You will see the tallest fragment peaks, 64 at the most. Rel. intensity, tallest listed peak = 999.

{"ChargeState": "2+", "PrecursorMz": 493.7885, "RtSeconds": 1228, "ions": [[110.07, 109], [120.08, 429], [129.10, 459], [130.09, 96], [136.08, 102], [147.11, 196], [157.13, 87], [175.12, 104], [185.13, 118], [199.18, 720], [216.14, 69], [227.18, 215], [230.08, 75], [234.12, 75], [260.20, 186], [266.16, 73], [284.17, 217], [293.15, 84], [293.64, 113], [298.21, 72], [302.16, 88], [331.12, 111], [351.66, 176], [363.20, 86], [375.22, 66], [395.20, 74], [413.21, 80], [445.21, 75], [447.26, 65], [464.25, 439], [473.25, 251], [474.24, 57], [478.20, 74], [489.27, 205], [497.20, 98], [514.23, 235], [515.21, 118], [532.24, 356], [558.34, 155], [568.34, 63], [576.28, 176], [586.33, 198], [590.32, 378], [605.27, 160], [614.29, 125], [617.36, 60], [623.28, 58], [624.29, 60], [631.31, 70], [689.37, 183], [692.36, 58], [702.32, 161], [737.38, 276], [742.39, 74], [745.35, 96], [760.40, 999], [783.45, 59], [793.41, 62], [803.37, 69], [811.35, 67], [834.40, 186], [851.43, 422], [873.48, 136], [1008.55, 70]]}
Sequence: LIALYEHK 99%
Theoretical neutral mass: 985.5597 Da; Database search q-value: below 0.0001; Protein match: Glucose-6-phosphate isomerase (pgi, F0REV5); Organism: Cellulophaga lytica; Precursor neutral mass: 985.562 Da
Assigned peaks:
147.11 y1
284.17 y2
413.21 y3
576.28 y4
689.37 y5
760.40 y6
873.48 y7
227.18 b2
298.21 b3
129.10 y1-H2O
130.09 y1-NH3
266.16 y2-H2O
742.39 y6-H2O
199.18 a2
110.07 imm(H)
136.08 imm(Y)
Looks chimeric with: SKDNSVNFTNDLK (3+, m/z 494.58): b2 216.14, y2 260.20, y3 375.22, b4 445.21, y4 489.27, b5 532.24, y5 590.32, b6 631.31, y6 737.38, b7 745.35, y7 851.43

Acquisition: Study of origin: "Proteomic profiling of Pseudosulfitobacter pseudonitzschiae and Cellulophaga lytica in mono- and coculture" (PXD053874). Species listed for the study: Cellulophaga lytica and Pseudosulfitobacter pseudonitzschiae. Recorded for this sample: material: cells from agar colonies; medium: RMAR agar (1.2% agar). The digesting enzyme was trypsin. Run on Orbitrap Exploris 480, fragmented with HCD.